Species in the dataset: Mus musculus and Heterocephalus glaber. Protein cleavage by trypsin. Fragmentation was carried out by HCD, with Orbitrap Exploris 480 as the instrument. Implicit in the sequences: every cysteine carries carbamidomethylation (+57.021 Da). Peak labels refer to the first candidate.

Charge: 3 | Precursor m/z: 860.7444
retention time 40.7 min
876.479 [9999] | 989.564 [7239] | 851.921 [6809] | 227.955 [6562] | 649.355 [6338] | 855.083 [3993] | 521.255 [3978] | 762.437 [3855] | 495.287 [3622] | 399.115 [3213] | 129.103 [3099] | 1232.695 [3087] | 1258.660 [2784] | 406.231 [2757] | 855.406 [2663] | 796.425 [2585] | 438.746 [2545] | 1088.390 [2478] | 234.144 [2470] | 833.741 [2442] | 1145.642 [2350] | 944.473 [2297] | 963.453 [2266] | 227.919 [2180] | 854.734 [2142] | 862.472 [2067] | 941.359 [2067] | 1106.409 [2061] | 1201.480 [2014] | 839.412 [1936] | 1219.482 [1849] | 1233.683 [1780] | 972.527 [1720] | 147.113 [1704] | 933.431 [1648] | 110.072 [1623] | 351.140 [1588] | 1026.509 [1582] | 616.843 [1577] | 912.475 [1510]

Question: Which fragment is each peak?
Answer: imm H (110.072), y1-H2O (129.103), y1 (147.113), y2 (234.144), b4-H2O (399.115), y4 (406.231), y8^2+ (438.746), y9^2+ (495.287), y5 (521.255), y12^2+ (616.843), y6 (649.355), y7 (762.437), precursor-CH4SO^3+ (839.412), precursor-H2O^3+ (854.734), precursor-NH3^3+ (855.083), y8 (876.479), y17-CH4SO^2+ (912.475), b8-H2O (941.359), y17^2+ (944.473), y9-NH3 (972.527), y9 (989.564), b9-H2O (1088.390), b9 (1106.409), y11 (1145.642), b10-H2O (1201.480), b10 (1219.482), y12 (1232.695)

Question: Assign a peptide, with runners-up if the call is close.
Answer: EGN[+0.9840]DLYHEM[+15.9949]IESGVINLKDATSK
Posterior probability: 90%

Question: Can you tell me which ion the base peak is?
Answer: The signal at m/z 876.479 corresponds to y8, namely the last 8 residues (NLKDATSK), charge 1+.

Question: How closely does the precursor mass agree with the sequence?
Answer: The computed m/z is 860.7426; the error is therefore +2.0 ppm.

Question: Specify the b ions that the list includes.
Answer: b9 and b10.